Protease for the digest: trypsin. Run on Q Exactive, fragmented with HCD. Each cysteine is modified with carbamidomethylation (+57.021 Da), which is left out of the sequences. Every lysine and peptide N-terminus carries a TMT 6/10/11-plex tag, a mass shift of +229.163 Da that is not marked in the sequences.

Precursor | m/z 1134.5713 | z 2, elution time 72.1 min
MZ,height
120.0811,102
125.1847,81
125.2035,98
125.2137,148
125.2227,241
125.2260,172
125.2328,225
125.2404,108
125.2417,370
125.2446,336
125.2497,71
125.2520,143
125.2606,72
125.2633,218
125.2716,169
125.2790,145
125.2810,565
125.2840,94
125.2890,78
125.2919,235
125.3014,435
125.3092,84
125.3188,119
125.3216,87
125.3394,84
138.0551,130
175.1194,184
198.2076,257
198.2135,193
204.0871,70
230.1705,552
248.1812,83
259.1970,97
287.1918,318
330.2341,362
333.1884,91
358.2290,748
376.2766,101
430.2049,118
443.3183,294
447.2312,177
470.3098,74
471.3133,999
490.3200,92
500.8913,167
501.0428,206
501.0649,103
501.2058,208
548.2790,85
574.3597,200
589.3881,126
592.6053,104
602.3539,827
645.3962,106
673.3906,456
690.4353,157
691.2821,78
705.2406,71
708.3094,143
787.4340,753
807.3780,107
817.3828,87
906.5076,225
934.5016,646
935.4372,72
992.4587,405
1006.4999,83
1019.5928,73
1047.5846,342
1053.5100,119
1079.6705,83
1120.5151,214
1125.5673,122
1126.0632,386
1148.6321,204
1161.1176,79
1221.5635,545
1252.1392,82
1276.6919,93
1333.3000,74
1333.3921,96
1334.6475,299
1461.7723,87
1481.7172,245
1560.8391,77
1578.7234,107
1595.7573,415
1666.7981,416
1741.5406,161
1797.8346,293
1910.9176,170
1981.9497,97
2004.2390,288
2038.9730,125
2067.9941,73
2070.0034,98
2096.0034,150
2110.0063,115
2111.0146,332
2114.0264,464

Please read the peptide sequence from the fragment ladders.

The uncharged mass of the precursor at m/z 1134.5713 (2+) is 2267.128 Da.

y series | from C-terminus | start H2O + H+ (19.018):
y1 175.1194: +156.1016 = R
y3 333.1884: +158.0690 = maybe A + S, or G + T; order not shown
y4 447.2312: +114.0428 = N
y5 548.2790: +101.0478 = T
y6 708.3094: +160.0304 = C(+57.02)
y7 807.3780: +99.0686 = V
y8 935.4372: +128.0592 = Q
y9 992.4587: +57.0215 = G
y10 1120.5151: +128.0564 = Q
y11 1221.5635: +101.0484 = T
y12 1334.6475: +113.0840 = L/I
y13 1481.7172: +147.0697 = F
y14 1595.7573: +114.0401 = N
y15 1666.7981: +71.0408 = A
y16 1797.8346: +131.0365 = M
y17 1910.9176: +113.0830 = L/I
y18 1981.9497: +71.0321 = A
From the last y ion to the intact peptide (MH+): 286.19 = G with the terminal +229.16

b series, N-terminal end first, starting from the mass of a proton (1.007):
b1 287.1918: +286.1845 = G with the terminal +229.16
b2 358.2290: +71.0372 = A
b3 471.3133: +113.0843 = L/I
b4 602.3539: +131.0406 = M
b5 673.3906: +71.0367 = A
b6 787.4340: +114.0434 = N
b7 934.5016: +147.0676 = F
b8 1047.5846: +113.0830 = L/I
b9 1148.6321: +101.0475 = T
b10 1276.6919: +128.0598 = Q
b12 1461.7723: +185.0804 = maybe A + N, or G + Q; order not shown
b13 1560.8391: +99.0668 = V

Partial sequence: GALMANFLTQGQVCTN[158.0690 Da]R. Leu and Ile weigh the same, so both are written L.

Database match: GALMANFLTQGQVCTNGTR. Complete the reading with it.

158.0690: GT, 158.069 by calculation
Total: 2267.135 Da calculated, 2267.128 Da from the precursor.

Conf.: confident
Interpreted peaks: imm F = 120.0811; y1 = 175.1194; whole tag = 230.1705; a1 = 259.1970; b1 = 287.1918; a2 = 330.2341; y3 = 333.1884; b2 = 358.2290; y4-NH3 = 430.2049; a3 = 443.3183; y4 = 447.2312; b3 = 471.3133; y5 = 548.2790; a4 = 574.3597; b4 = 602.3539; a5 = 645.3962; b5 = 673.3906; y6-NH3 = 691.2821; y6 = 708.3094; b6 = 787.4340; y7 = 807.3780; a7 = 906.5076; b7 = 934.5016; y8 = 935.4372; y9 = 992.4587; a8 = 1019.5928; b8 = 1047.5846; y10 = 1120.5151; precursor-H2O^2+ = 1125.5673; precursor-NH3^2+ = 1126.0632; b9 = 1148.6321; y11 = 1221.5635; b10 = 1276.6919; y12 = 1334.6475; b12 = 1461.7723; y13 = 1481.7172; b13 = 1560.8391; y14-NH3 = 1578.7234; y14 = 1595.7573; y15 = 1666.7981; y16 = 1797.8346; y17 = 1910.9176; y18 = 1981.9497